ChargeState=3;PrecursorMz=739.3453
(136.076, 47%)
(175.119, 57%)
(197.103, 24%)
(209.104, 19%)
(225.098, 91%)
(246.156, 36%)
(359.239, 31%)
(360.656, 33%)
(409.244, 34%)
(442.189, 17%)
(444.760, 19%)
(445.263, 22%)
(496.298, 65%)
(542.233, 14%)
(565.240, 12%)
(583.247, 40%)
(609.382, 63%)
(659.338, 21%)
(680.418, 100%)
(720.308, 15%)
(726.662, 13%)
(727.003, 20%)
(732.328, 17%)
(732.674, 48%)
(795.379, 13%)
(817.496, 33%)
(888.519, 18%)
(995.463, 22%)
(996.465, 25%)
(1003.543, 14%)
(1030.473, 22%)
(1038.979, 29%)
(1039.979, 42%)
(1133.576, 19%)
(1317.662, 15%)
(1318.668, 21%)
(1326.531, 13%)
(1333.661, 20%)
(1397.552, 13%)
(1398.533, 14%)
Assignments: no ion series assigned
Best match: unknown
Neutral mass: 2215.014 Da

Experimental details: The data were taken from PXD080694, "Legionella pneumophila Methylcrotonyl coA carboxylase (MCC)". Organisms in this study: Legionella pneumophila subsp. pneumophila and Legionella pneumophila subsp. pneumophila str. Philadelphia 1. Conditions of this sample: strain: Philadelphia 1 (ATCC 33152); extract: StrepXT affinity purification, SDS-PAGE gel band. Protease used: trypsin. The experiment used Orbitrap Exploris 240 as its mass spectrometer.